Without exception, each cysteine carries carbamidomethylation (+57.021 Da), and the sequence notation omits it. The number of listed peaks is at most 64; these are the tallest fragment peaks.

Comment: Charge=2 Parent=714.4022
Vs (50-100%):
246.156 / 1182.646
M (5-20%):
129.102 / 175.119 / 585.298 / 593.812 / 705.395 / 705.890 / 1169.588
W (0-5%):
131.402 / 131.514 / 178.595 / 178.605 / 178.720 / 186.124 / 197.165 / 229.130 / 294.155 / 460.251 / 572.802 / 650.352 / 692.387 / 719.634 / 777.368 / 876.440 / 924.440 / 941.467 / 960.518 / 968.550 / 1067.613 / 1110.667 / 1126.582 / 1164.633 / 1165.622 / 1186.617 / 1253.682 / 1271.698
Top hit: KIPGRVSTEVDAR
Assignment confidence: 99%
Modified residues: none
Precursor error: +0.4 ppm
Cleavages seen: 8 of 12
Protein: Transaldolase (TALDO1, P37837)
Taxon: Homo sapiens
Identified fragments: y1 +R at 175.119, y2 +A at 246.156, y4 +VD at 460.251, y7 +STE at 777.368, y8 +V at 876.440, y11 +PGR at 1186.617, y11++ at 593.812, y12++ +I at 650.352, b9 at 968.550, b10 +V at 1067.613, b11 +D at 1182.646, b12 +A at 1253.682, y2-NH3 at 229.130, y11-NH3 at 1169.588, y11-NH3++ at 585.298, b11-H2O at 1164.633, b11-NH3 at 1165.622, precursor-H2O++ at 705.395, precursor-NH3++ at 705.890

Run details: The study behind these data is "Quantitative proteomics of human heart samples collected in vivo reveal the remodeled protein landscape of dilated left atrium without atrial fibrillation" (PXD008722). Origin (species): Homo sapiens. Sample conditions: material: right atrium biopsy; clinical group: mitral valve regurgitation; fraction: 1. Peptides were generated by digestion with trypsin. The peptide ions were fragmented by HCD; the mass spectrometer was Q Exactive.